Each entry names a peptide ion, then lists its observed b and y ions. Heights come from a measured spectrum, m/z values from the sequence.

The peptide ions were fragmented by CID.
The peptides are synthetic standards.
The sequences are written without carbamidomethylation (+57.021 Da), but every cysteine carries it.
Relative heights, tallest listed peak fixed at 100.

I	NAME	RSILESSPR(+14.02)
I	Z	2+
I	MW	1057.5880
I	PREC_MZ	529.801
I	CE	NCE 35
(189.1346 14) [y1]
(235.6579 2) [b4^2+]
(244.1404 4) [b2]
(286.1874 16) [y2]
(300.1792 1) [b5^2+]
(343.6952 1) [b6^2+]
(357.2245 5) [b3]
(373.2194 6) [y3]
(408.2347 3) [y7^2+]
(460.2514 99) [y4]
(470.3085 20) [b4]
(589.2940 14) [y5]
(599.3511 100) [b5]
(686.3832 11) [b6]
(702.3781 21) [y6]
(773.4152 61) [b7]
(815.4622 24) [y7]
(870.4680 16) [b8]
(902.4942 55) [y8]
END

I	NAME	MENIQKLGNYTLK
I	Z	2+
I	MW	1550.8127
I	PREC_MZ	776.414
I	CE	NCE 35
(260.1969 3) [y2]
(261.0904 21) [b2]
(361.2445 12) [y3]
(372.6891 2) [b6^2+]
(375.1333 2) [b3]
(457.7419 1) [b8^2+]
(488.2173 2) [b4]
(514.7633 2) [b9^2+]
(524.3079 20) [y4]
(589.3506 21) [y10^2+]
(616.2759 2) [b5]
(638.3508 24) [y5]
(646.3721 66) [y11^2+]
(646.8188 25) [b11^2+]
(695.3723 100) [y6]
(703.3608 25) [b12^2+]
(710.8934 9) [y12^2+]
(744.3709 38) [b6]
(808.4564 79) [y7]
(857.4550 43) [b7]
(914.4764 9) [b8]
(936.5513 1) [y8]
(1028.5193 9) [b9]
(1064.6099 6) [y9]
(1191.5826 10) [b10]
(1291.7368 6) [y11]
(1292.6304 12) [b11]
(1405.7144 17) [b12]
END

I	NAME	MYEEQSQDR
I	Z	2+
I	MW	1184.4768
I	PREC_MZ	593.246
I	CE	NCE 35
(175.1190 4) [y1]
(290.1459 16) [y2]
(295.1111 36) [b2]
(418.2045 16) [y3]
(424.1537 26) [b3]
(446.1938 3) [y7^2+]
(505.2365 62) [y4]
(527.7255 27) [y8^2+]
(553.1963 41) [b4]
(633.2951 49) [y5]
(681.2549 18) [b5]
(762.3376 58) [y6]
(768.2869 7) [b6]
(891.3802 100) [y7]
(896.3455 3) [b7]
(1011.3724 6) [b8]
(1054.4436 9) [y8]
END

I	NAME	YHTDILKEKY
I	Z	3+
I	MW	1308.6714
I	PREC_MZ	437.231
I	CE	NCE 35
(182.0812 92) [y1]
(284.1605 23) [y4^2+]
(301.1295 69) [b2]
(397.2445 100) [y6^2+]
(402.1772 15) [b3]
(505.2819 85) [y8^2+]
(517.2042 31) [b4]
(564.8060 77) [b9^2+]
(567.3137 31) [y4]
(573.8113 92) [y9^2+]
(630.2882 15) [b5]
(680.3978 8) [y5]
END

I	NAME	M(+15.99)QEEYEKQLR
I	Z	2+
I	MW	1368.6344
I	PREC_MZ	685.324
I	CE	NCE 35
(276.1013 21) [b2]
(288.2030 22) [y2]
(405.1439 26) [b3]
(416.2616 55) [y3]
(418.7349 2) [y6^2+]
(483.2562 7) [y7^2+]
(534.1865 23) [b4]
(541.7266 1) [b8^2+]
(544.3566 90) [y4]
(547.7775 27) [y8^2+]
(598.2686 3) [b9^2+]
(611.8068 11) [y9^2+]
(673.3992 49) [y5]
(697.2498 7) [b5]
(826.2924 19) [b6]
(836.4625 100) [y6]
(954.3873 5) [b7]
(965.5051 95) [y7]
(1082.4459 8) [b8]
(1094.5476 99) [y8]
(1195.5299 11) [b9]
(1222.6062 4) [y9]
END

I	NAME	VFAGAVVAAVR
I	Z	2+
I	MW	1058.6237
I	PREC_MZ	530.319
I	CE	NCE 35
(175.1190 6) [y1]
(247.1441 29) [b2]
(274.1874 13) [y2]
(318.1812 12) [b3]
(345.2245 25) [y3]
(375.2027 5) [b4]
(407.2507 4) [y9^2+]
(416.2616 33) [y4]
(446.2398 29) [b5]
(480.7849 8) [y10^2+]
(515.3300 56) [y5]
(545.3082 36) [b6]
(614.3984 53) [y6]
(644.3766 20) [b7]
(685.4355 11) [y7]
(715.4138 18) [b8]
(742.4570 35) [y8]
(786.4509 12) [b9]
(813.4941 100) [y9]
(885.5193 8) [b10]
(960.5625 2) [y10]
END

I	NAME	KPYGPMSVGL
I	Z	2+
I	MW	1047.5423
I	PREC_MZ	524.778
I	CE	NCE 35
(189.1234 36) [y2]
(226.1550 14) [b2]
(272.1499 2) [b5^2+]
(288.1918 10) [y3]
(375.2238 9) [y4]
(381.1862 1) [b7^2+]
(389.2183 11) [b3]
(430.7204 5) [b8^2+]
(446.2398 9) [b4]
(459.2311 76) [b9^2+]
(506.2643 40) [y5]
(543.2925 5) [b5]
(603.3171 5) [y6]
(660.3385 9) [y7]
(674.3331 27) [b6]
(761.3651 26) [b7]
(823.4019 18) [y8]
(860.4335 100) [b8]
(917.4550 35) [b9]
(920.4546 2) [y9]
END

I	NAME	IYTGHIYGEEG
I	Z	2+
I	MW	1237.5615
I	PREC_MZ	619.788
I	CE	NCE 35
(205.0819 10) [y2]
(277.1547 19) [b2]
(286.6450 2) [b5^2+]
(334.1245 7) [y3]
(343.1870 7) [b6^2+]
(378.2024 6) [b3]
(391.1460 14) [y4]
(402.6798 5) [y7^2+]
(424.7187 3) [b7^2+]
(431.1905 4) [y8^2+]
(435.2238 5) [b4]
(453.2294 3) [b8^2+]
(481.7143 5) [y9^2+]
(517.7507 23) [b9^2+]
(554.2093 32) [y5]
(563.2460 25) [y10^2+]
(572.2827 33) [b5]
(582.2720 100) [b10^2+]
(667.2933 10) [y6]
(685.3668 41) [b6]
(804.3522 5) [y7]
(848.4301 63) [b7]
(861.3737 10) [y8]
(905.4516 13) [b8]
(962.4214 86) [y9]
(1034.4941 79) [b9]
(1125.4847 6) [y10]
END